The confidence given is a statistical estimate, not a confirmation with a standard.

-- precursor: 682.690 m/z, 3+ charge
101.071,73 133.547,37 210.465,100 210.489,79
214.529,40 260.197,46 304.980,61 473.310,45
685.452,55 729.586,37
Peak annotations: imm Q (101.071), y6 (685.452), y2 (260.197), y4 (473.310)
Best match: TGTAEQM(+15.99)QIQQEIVNVLK
Chance of being right: 0.60
Precursor neutral mass: 2045.048 Da

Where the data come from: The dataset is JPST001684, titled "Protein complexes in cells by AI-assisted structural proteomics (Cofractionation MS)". Species of origin: Bacillus subtilis subsp. subtilis str. 168. Experimental condition: strain: 168. The peptides come from proteins digested with trypsin. The mass spectrometer used for acquisition was Q Exactive.